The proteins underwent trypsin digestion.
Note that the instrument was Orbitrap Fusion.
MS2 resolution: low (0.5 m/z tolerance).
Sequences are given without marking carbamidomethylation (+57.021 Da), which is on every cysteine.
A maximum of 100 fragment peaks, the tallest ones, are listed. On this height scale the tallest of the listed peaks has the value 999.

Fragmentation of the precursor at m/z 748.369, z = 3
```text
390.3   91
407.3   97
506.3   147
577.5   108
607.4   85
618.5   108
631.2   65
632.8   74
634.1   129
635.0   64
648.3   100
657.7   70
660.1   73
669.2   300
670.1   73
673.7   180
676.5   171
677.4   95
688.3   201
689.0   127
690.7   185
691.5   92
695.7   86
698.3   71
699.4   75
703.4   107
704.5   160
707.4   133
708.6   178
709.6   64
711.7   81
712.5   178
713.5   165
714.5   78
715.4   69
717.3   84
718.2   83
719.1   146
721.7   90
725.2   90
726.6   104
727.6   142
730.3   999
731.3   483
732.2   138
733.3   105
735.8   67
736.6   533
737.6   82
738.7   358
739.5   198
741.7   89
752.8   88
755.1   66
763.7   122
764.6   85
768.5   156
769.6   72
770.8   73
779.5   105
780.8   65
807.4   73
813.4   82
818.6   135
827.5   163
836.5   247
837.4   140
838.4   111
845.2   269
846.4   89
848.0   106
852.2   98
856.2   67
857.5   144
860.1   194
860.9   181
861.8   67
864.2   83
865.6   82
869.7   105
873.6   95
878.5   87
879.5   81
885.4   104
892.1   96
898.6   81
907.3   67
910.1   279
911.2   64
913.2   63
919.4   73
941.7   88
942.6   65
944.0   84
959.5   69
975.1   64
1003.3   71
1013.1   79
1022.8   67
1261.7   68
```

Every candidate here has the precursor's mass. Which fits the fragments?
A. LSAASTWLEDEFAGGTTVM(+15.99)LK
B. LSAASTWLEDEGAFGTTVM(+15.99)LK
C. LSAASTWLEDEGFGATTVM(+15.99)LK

C = LSAASTWLEDEGFGATTVM(+15.99)LK.

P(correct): 99%
Ion assignments: 390.3 is y7²⁺ or y3-NH3; 407.3 is y3; 506.3 is y4; 607.4 is y5; 699.4 is b7-H2O; 704.5 is b13²⁺; 707.4 is y13²⁺; 708.6 is y6; 709.6 is y6 iso1; 717.3 is b7; 768.5 is b15²⁺; 779.5 is y7; 836.5 is y8; 837.4 is y8 iso1; 869.7 is b17²⁺; 959.5 is b9